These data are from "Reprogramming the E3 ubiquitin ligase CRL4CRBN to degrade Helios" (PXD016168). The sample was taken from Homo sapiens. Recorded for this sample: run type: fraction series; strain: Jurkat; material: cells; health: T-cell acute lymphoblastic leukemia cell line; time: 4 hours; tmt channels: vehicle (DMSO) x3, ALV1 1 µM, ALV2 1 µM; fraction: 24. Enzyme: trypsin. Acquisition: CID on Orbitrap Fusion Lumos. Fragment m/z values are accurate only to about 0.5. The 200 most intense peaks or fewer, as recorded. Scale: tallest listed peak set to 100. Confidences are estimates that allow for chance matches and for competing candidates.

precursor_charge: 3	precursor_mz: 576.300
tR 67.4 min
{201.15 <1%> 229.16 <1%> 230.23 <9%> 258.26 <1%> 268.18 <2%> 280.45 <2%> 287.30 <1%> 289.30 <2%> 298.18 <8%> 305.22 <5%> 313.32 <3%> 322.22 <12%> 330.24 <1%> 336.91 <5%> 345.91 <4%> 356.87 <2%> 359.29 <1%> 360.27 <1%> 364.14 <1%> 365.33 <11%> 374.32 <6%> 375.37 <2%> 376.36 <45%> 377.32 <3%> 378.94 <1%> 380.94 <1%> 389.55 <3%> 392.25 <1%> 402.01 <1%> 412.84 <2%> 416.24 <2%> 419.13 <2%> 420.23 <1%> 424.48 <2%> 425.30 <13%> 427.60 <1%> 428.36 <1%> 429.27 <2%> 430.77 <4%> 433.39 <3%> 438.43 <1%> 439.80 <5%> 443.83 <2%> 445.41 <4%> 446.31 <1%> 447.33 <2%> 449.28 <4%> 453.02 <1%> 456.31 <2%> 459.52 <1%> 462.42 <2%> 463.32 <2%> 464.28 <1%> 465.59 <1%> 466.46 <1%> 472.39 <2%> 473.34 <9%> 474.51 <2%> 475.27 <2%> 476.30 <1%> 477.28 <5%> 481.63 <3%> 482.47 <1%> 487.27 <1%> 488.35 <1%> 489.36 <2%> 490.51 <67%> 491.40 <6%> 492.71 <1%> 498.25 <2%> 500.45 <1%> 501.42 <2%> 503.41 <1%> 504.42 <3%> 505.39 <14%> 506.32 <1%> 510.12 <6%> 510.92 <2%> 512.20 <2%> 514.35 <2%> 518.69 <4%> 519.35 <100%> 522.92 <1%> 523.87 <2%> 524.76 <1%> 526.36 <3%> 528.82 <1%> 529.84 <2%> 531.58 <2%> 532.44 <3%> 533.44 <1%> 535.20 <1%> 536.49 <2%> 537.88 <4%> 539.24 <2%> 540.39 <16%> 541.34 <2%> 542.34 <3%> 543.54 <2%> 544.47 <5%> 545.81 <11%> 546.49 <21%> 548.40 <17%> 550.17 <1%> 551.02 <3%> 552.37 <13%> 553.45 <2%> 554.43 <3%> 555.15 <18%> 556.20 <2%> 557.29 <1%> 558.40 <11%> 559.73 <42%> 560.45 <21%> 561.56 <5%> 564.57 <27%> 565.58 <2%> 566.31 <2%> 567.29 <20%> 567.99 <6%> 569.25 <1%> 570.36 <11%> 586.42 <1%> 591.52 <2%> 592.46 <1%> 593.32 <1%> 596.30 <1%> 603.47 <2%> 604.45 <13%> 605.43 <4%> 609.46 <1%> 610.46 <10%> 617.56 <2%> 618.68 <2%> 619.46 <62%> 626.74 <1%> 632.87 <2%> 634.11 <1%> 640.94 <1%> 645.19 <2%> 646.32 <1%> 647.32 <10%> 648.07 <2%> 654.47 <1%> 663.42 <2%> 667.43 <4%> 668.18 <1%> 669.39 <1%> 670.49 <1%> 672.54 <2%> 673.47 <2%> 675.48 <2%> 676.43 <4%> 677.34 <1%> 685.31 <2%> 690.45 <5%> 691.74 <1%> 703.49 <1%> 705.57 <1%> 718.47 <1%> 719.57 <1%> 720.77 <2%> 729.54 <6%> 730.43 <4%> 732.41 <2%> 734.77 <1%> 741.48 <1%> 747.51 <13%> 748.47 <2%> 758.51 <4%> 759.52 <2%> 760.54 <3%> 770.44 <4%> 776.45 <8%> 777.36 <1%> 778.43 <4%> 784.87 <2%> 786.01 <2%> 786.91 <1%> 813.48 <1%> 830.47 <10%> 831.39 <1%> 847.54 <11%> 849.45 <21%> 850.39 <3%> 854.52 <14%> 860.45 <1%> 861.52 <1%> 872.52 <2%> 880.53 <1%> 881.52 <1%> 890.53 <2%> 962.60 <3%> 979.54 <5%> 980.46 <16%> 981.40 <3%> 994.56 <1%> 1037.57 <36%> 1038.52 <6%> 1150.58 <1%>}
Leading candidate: [+229.1629]-SQSMDAMGLSNK[+229.1629] - 99%
Explained intensity: 45%; Protein: Rap1 GTPase-activating protein 1 (RAP1GAP, P47736); Location: 439-450; Residues the ladder does not order: S1-Q2, L9-S10
Assigned peaks: 519.35 [b8++] | 490.51 [y2] | 619.46 [b10++] | 376.36 [y1] | 1037.57 [b8] | 560.45 [y3-NH3] | 849.45 [b6] | 980.46 [b7] | 425.30 [b6++] | 747.51 [y5] | 570.36 [p-H2O+++] | 610.46 [b10-H2O++] | 473.34 [y2-NH3] | 491.40 [y2 M+1] | 729.54 [y5-H2O] | 1038.52 [b8 M+1] | 561.56 [y3-NH3 M+1] | 690.45 [y4] | 439.80 [y6++] | 778.43 [b5] | 445.41 [b2] | 377.32 [y1 M+1] | 532.44 [b3] | 850.39 [b6 M+1] | 981.40 [b7 M+1] | 663.42 [b4] | 673.47 [y4-NH3] | 472.39 [y2-H2O] | 748.47 [y5 M+1] | 474.51 [y2-NH3 M+1] | 446.31 [b2 M+1] | 533.44 [b3 M+1]